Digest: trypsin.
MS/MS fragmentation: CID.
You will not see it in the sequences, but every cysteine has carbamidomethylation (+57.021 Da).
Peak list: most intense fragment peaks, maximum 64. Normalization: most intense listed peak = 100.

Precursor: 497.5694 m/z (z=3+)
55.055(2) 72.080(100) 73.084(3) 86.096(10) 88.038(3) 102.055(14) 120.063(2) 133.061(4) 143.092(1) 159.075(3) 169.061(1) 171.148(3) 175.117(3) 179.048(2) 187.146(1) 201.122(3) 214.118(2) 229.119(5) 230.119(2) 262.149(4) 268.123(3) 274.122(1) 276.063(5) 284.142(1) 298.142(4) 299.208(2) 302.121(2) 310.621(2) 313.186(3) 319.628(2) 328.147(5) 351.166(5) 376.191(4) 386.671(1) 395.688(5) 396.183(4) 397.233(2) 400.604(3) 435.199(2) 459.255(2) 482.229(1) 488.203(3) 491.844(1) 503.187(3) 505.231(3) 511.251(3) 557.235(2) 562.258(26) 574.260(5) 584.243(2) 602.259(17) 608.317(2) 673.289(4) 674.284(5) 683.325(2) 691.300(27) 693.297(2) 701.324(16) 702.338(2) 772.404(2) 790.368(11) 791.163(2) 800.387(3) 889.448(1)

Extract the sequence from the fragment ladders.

From precursor m/z 497.5694 and charge 3+, the neutral mass comes to 1489.686 Da.

From the C-terminus, the y series, with water plus one proton (19.018) as its origin:
y1 175.117: +156.099 = R
y2 262.149: +87.032 = S
y3 376.191: +114.042 = N
y4 505.231: +129.040 = E
y5 562.258: +57.027 = G
y6 691.300: +129.042 = E
y7 790.368: +99.068 = V
y8 889.448: +99.080 = V
From the final y ion to the full peptide (MH+): 601.25 = a gap, not read here

b series, reading in from the N-terminus, initial value a proton (1.007):
b2 276.063: +275.056 = a gap (could be C(+57.02) + D, in either order)
b(n) 503.187: +227.124 = a gap (could be A + R, or L/I + N, or Q + V, in either order)
b(n) 602.259: +99.072 = V
b(n) 701.324: +99.065 = V
b(n) 800.387: +99.063 = V

From these steps alone: [275.056][227.124]VVVEGENSR.

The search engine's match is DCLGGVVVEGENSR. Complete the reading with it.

DC[Carbamidomethyl] accounts for the 275.056 gap (calc. 275.058).
LGG accounts for the 227.124 gap (calc. 227.127).
The peptide's calculated mass is 1489.683 Da.

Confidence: firm
Ions assigned: 72.080 (immonium V), 73.084 (immonium V isotope), 86.096 (immonium L/I), 88.038 (a1+), 102.055 (immonium E), 175.117 (y1+), 201.122 (int. VE-CO), 214.118 (int. GGV), 229.119 (int. VE), 262.149 (y2+), 274.122 (int. CL), 276.063 (b2+), 313.186 (int. GGVV), 376.191 (y3+), 395.688 (y7++), 488.203 (y4-NH3+), 503.187 (b5+), 505.231 (y4+), 562.258 (y5+), 574.260 (a6+), 584.243 (b6-H2O+), 602.259 (b6+), 608.317 (y12++), 673.289 (y6-H2O+), 674.284 (y6-NH3+), 683.325 (b7-H2O+), 691.300 (y6+), 701.324 (b7+), 790.368 (y7+), 800.387 (b8+), 889.448 (y8+)